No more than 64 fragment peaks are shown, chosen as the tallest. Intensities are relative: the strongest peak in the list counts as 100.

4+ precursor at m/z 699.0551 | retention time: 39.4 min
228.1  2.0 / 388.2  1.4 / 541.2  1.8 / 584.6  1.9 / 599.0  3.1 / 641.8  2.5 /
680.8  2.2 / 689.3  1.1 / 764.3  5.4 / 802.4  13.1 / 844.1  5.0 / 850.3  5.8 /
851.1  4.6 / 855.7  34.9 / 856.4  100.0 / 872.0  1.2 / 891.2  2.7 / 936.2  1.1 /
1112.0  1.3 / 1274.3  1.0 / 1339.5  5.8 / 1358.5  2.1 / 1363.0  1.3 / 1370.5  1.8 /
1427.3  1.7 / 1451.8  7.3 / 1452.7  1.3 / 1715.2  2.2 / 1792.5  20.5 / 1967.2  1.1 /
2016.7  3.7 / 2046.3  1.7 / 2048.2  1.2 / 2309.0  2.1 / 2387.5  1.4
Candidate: NIC[Carbamidomethyl]DISC[Carbamidomethyl]DKFLDDDLTDDKMC[Carbamidomethyl]AK via the M+1 peak
Confidence: probable
Molecular formula: C113H182N30O44S4 | Residues the ladder does not order: I5-K9, F10-D13, L15-K23
Fragment annotation:
228.1  b2
388.2  b3
599.0  y10^2
764.3  y19^3
802.4  y20^3
844.1  y14^2
850.3  y7-NH3
855.7  y21^3
856.4  b14^2
1339.5  y22^2

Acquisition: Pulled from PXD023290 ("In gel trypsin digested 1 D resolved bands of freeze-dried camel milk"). The sample comes from Camelus dromedarius. Whole camel milk powders were made by spray drying at several inlet temperatures and by freeze drying, and their protein properties were compared. These runs are in-gel trypsin digests of 1D SDS-PAGE bands of the soluble protein fraction of freeze-dried camel milk, used to identify the proteins in each band. Soluble protein fraction resolved on 14% SDS-PAGE under reducing conditions; bands in-gel digested with trypsin (1:30, 18 h), C18 ZipTip cleanup, nanoLC-MS/MS on LTQ Orbitrap XL. The sample: material: milk powder; treatment: freeze drying; extract: soluble protein fraction, in-gel trypsin digest. Enzyme: trypsin. MS used: LTQ Orbitrap XL. The fragment scans are low resolution (about ±0.5 m/z).